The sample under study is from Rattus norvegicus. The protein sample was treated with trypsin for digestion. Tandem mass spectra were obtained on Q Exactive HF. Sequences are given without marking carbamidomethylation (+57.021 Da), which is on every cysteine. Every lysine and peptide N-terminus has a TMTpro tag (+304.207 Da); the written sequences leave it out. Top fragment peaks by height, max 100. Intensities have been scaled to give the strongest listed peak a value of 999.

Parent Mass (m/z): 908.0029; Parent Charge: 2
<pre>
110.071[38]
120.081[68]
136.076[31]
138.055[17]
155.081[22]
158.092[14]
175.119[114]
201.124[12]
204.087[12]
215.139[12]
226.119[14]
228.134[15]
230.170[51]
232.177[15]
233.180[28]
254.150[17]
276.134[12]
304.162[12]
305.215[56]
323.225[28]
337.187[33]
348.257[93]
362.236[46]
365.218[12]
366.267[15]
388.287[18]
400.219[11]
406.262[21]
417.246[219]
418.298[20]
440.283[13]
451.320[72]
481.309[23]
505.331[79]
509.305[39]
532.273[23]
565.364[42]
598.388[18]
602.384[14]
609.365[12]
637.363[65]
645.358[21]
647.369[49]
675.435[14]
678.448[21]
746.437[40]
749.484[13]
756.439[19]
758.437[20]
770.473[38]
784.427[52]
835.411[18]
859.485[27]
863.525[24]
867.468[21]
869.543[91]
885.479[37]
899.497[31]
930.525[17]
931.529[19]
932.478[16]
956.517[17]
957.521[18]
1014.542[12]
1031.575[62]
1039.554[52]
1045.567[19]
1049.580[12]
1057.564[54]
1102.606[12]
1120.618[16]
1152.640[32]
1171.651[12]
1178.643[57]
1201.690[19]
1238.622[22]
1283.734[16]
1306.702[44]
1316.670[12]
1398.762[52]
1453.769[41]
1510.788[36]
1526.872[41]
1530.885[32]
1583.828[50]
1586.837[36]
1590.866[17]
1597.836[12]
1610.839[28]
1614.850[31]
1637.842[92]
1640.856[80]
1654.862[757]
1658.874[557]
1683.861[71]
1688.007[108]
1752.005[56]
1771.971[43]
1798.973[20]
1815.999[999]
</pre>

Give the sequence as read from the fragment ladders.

Since the precursor at m/z 908.0029 has charge 2+, its neutral mass is 1813.991 Da.

y series (read from the C-terminus; start 19.018, water plus a proton):
y1 175.119: +156.101 = R
y2 304.162: +129.043 = E
y3 417.246: +113.084 = L/I
y4 532.273: +115.027 = D
y5 645.358: +113.085 = L/I
y6 758.437: +113.079 = L/I
y7 859.485: +101.048 = T
y8 930.525: +71.040 = A
y9 1031.575: +101.050 = T
y10 1178.643: +147.068 = F
y11 1306.702: +128.059 = Q
y12 1453.769: +147.067 = F
Spacing between the final y ion and MH+: 361.23 = G with the terminal +304.21

The b-ion series, read from the N-terminus, with a start of 1.007 (one proton):
b1 362.236: +361.229 = G with the terminal +304.21
b2 509.305: +147.069 = F
b3 637.363: +128.058 = Q
b4 784.427: +147.064 = F
b5 885.479: +101.052 = T
b6 956.517: +71.038 = A
b7 1057.564: +101.047 = T
b9 1283.734: +226.170 = tentatively L/I + L/I
b10 1398.762: +115.028 = D
From: last b ion; to: whole peptide (MH+ - H2O); difference: 398.23 = a stretch that the mass alone does not identify

Peptide matched to the spectrum: GFQFTATLLDLER, computed mass 1813.990 Da. Note that the steps do not separate L from I.

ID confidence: near certain
Ion assignments:
417.25  y3
175.12  y1
120.08  immonium F
637.36  b3
1031.58  y9
1178.64  y10
305.22  cleaved tag
1057.56  b7
1039.55  b7-H2O
1398.76  b10
784.43  b4
362.24  b1
1306.70  y11
1453.77  y12
509.31  b2
885.48  b5
1152.64  b8-H2O
899.50  p-NH3(2+)
859.49  y7
532.27  y4
481.31  a2
645.36  y5
867.47  b5-H2O
758.44  y6
756.44  a4
931.53  y8 13C
957.52  b6 13C
956.52  b6
930.53  y8
1283.73  b9
158.09  y1-NH3
1014.54  y9-NH3
609.37  a3
304.16  y2
400.22  y3-NH3